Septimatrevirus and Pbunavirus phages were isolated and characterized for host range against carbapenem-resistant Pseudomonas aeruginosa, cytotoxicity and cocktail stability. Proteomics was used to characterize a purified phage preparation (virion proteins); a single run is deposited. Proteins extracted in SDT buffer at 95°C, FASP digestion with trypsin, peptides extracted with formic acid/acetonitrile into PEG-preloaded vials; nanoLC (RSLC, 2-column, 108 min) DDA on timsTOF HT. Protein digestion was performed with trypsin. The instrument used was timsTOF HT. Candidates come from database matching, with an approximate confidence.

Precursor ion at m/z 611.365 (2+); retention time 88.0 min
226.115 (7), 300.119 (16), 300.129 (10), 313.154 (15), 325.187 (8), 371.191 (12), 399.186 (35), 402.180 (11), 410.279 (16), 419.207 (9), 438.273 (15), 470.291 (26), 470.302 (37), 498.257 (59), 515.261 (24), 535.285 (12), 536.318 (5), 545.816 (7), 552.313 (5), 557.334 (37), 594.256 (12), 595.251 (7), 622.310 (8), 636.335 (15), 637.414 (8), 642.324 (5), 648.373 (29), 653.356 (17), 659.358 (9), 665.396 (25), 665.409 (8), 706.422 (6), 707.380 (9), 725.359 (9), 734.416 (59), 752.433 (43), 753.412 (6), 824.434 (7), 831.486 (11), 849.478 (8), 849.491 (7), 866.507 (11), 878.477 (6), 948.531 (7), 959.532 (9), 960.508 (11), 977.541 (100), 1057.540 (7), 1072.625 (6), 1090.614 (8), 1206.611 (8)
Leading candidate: VGPALNLSPQLI - 99%
PTMs: none
Formula: C56H96N14O16
Cleavages seen: 8 of 11
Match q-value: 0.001
Protein match: Uncharacterized protein (A0A6M4B741)
Precursor neutral mass: 1220.715 Da
Ion assignments: 470.30 (y4+), 557.33 (y5+), 325.19 (b4+), 438.27 (b5+), 552.31 (b6+), 665.40 (b7+), 752.43 (b8+), 849.48 (b9+), 977.54 (b10+), 1090.61 (b11+), 535.29 (b6-NH3+), 648.37 (b7-NH3+), 734.42 (b8-H2O+), 831.49 (b9-H2O+), 959.53 (b10-H2O+), 960.51 (b10-NH3+), 1072.63 (b11-H2O+), 410.28 (a5+)